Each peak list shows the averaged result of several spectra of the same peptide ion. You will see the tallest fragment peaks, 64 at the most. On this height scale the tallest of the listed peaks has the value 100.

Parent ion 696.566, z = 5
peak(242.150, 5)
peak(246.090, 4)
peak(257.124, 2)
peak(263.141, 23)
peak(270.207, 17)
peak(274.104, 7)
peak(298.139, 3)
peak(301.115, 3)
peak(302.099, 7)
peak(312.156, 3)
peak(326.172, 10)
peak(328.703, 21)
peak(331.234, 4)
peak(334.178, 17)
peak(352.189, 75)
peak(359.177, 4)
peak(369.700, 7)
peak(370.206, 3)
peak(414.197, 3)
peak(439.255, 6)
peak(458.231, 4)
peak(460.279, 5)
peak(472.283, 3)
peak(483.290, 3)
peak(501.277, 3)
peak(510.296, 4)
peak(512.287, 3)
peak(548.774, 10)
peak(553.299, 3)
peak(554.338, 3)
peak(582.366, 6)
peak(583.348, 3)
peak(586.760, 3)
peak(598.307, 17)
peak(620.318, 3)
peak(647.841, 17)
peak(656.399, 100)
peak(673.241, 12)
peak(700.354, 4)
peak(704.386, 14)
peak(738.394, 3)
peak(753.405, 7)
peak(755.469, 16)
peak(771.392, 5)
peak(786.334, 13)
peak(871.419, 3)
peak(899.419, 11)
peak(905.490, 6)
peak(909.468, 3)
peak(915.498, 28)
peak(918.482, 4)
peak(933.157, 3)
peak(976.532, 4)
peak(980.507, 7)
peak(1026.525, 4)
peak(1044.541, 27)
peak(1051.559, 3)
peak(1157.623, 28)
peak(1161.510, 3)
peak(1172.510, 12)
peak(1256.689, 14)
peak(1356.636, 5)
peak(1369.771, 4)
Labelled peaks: y3 = 331.234, y4 = 460.279, y6 = 656.399, y6++ = 328.703, y7 = 755.469, y8 = 915.498, y9 = 1044.541, y10 = 1157.623, y11 = 1256.689, y12 = 1369.771, b3 = 302.099, b7 = 673.241, b8 = 786.334, b9 = 899.419, b12 = 1172.510, b14 = 1356.636, y9-H2O = 1026.525, a3 = 274.104, a9 = 871.419, int. QL = 242.150, int. GAQ = 257.124, int. GDQ = 301.115, int. PVE = 326.172, int. GAQL = 370.206, int. GDQL = 414.197, int. PVEL = 439.255, int. PVELA = 510.296
Proposed peptides:
* GDEAGDQLLSDALALEAAGAQLLVLEC(cam)VPVELAK 0.90
Modifications: carbamidomethylation on C27; Formula: C151H252N38O53S; Intensity explained: 55%; Cleavages seen: 15 of 33; Protein match: 3-methyl-2-oxobutanoate hydroxymethyltransferase (panB, P31057); Location: 156-189; Taxon: Escherichia coli; Residues whose order the peaks leave open: G1-E3, A4-Q7, S10-A12, L13-A14, L15-L22, P29-V30, L32-K34

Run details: Sample origin: Escherichia coli. The fragments were produced by HCD.